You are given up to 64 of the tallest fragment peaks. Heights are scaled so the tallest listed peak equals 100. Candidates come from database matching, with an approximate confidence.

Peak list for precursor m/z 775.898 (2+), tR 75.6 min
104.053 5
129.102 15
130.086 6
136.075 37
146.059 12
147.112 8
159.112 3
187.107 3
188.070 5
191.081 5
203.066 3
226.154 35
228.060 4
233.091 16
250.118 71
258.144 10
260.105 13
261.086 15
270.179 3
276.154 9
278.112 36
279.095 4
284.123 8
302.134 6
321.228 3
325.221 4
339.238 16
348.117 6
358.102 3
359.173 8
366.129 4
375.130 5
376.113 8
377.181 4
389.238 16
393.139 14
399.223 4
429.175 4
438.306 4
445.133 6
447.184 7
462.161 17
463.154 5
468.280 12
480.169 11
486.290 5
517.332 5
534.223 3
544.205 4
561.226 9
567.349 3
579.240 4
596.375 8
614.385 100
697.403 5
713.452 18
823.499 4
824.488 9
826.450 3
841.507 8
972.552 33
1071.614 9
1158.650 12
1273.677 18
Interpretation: NYDSVMQVPKIEK (99%)
Modifications: none; Monoisotopic mass: 1549.7810 Da; Intensity explained: 86%; Backbone bonds with an ion: 11 of 12; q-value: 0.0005; Observed mass: 1549.781 Da; Order taken from the database: N1-Y2
Identified fragments: 104.053 (imm M) | 129.102 (y1-H2O) | 130.086 (y1-NH3) | 136.075 (imm Y) | 147.112 (y1) | 159.112 (int(SV-CO)) | 187.107 (int(SV)) | 203.066 (int(DS)) | 226.154 (int(PK)) | 250.118 (a2) | 258.144 (y2-H2O) | 260.105 (b2-H2O) | 261.086 (b2-NH3) | 276.154 (y2) | 278.112 (b2) | 279.095 (int(YD)) | 284.123 (int(DSV-H2O)) | 302.134 (int(DSV)) | 325.221 (int(VPK)) | 339.238 (int(PKI)) | 348.117 (int(YDS-H2O)) | 359.173 (int(VMQ)) | 366.129 (int(YDS)) | 375.130 (b3-H2O) | 376.113 (b3-NH3) | 389.238 (y3) | 393.139 (b3) | 438.306 (int(VPKI)) | 462.161 (b4-H2O) | 468.280 (int(PKIE)) | 480.169 (b4) | 517.332 (y4) | 561.226 (b5-H2O) | 579.240 (b5) | 596.375 (y5-H2O) | 614.385 (y5) | 713.452 (y6) | 823.499 (y7-H2O) | 824.488 (y7-NH3) | 841.507 (y7) | 972.552 (y8) | 1071.614 (y9) | 1158.650 (y10) | 1273.677 (y11)

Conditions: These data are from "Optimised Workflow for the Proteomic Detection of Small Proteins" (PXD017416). The sample was obtained from Bacillus subtilis subsp. subtilis str. 168. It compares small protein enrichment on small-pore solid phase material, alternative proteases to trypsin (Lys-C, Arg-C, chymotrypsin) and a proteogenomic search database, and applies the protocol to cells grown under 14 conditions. The sample: strain: 168 trp+; material: cells (intracellular proteins); extract: Lys-C digest; method: Q Exactive, HCD. The protease here was trypsin. The peptide ions were fragmented by HCD.